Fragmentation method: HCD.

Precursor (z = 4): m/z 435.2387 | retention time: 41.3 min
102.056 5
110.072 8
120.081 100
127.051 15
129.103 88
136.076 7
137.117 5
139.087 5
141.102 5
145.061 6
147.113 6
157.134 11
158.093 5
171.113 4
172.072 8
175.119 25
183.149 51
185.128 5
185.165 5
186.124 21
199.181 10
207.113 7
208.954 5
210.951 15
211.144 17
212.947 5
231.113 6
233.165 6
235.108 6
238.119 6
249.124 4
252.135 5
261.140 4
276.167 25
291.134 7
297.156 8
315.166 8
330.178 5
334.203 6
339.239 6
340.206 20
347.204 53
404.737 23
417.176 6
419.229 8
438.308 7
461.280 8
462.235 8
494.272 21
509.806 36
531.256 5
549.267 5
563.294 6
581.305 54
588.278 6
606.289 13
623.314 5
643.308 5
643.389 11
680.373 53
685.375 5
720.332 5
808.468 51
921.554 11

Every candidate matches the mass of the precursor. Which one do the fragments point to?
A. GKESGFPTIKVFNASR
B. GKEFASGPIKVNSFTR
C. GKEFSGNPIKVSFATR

Result: C, GKEFSGNPIKVSFATR.

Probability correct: 0.99
Peak labels: y1+ at 175.119; y2+ at 276.167; y3+ at 347.204; y4+ at 494.272; y5+ at 581.305; y6+ at 680.373; y7+ at 808.468; y7++ at 404.737; y8+ at 921.554; y8++ at 461.280; y9++ at 509.806; y9+++ at 340.206; b2+ at 186.124; b3+ at 315.166; b4+ at 462.235; b5+ at 549.267; b6+ at 606.289; b7+ at 720.332; y1-NH3+ at 158.093; y3-NH3+ at 330.178; y5-H2O+ at 563.294; b3-H2O+ at 297.156; b5-H2O+ at 531.256; b6-H2O+ at 588.278; int. SG-H2O at 127.051; int. SG at 145.061; int. GN at 172.072; int. PI-CO at 183.149; int. FS-CO at 207.113; int. PI at 211.144; int. FS at 235.108; int. PIK at 339.239; int. PIKV at 438.308; imm E at 102.056; imm F at 120.081